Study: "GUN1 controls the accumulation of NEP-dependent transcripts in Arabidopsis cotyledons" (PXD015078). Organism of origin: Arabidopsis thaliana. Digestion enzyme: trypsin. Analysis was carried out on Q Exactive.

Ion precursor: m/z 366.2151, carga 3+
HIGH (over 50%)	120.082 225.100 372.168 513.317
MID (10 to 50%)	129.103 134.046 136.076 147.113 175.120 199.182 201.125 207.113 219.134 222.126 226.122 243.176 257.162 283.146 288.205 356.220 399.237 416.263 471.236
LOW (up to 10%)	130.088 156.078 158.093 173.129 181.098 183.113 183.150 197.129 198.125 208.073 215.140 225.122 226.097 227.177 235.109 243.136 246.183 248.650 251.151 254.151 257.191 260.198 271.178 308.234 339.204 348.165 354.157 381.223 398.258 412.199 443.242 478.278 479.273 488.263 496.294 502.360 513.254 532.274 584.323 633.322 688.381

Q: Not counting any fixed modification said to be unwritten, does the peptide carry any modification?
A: No, none.

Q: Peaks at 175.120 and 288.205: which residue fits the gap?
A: The residue matching the gap of 113.085 is leucine or isoleucine (L/I), residue mass 113.084.

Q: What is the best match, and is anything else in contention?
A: SHFVLPQLR [0.99]

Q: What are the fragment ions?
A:
* 175.120 = y1 +R
* 288.205 = y2 +L
* 416.263 = y3 +Q
* 513.317 = y4 +P
* 257.162 = y4 2+
* 225.100 = b2 +SH
* 372.168 = b3 +F
* 471.236 = b4 +V
* 584.323 = b5 +L
* 158.093 = y1-NH3
* 271.178 = y2-NH3
* 399.237 = y3-NH3
* 496.294 = y4-NH3
* 248.650 = y4-NH3 2+
* 354.157 = b3-H2O
* 443.242 = a4
* 198.125 = PQ-CO internal
* 226.122 = PQ internal
* 339.204 = LPQ internal
* 120.082 = F immonium

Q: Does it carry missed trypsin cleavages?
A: No site was missed.